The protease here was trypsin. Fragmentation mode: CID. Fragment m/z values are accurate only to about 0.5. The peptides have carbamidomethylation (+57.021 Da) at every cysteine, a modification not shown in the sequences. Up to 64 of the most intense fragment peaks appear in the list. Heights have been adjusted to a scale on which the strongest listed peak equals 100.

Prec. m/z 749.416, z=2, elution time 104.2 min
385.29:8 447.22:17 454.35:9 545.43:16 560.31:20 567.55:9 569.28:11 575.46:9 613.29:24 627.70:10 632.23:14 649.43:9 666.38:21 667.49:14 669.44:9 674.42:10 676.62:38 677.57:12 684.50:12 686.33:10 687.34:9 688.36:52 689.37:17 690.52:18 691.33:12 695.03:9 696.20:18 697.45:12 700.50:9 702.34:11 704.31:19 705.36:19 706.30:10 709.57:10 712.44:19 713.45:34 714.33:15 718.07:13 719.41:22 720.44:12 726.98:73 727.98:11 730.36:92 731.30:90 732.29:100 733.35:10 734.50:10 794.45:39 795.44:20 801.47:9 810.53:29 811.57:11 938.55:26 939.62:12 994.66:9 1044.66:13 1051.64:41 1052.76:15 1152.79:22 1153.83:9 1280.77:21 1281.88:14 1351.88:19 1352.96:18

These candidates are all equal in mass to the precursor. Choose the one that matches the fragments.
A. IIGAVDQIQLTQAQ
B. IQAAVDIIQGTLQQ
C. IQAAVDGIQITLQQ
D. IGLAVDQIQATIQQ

Chosen: A (IIGAVDQIQLTQAQ).

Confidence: 99%
Peak assignments: 688.36 [y6] | 1051.64 [b10] | 810.53 [b8] | 938.55 [b9] | 1152.79 [b11] | 1280.77 [b12] | 560.31 [y5] | 1351.88 [b13] | 1352.96 [b13+i] | 447.22 [y4] | 689.37 [y6+i] | 1052.76 [b10+i] | 1281.88 [b12+i] | 1044.66 [y9] | 939.62 [b9+i] | 811.57 [b8+i] | 569.28 [b6] | 801.47 [y7] | 1153.83 [b11+i] | 454.35 [b5] | 669.44 [a7]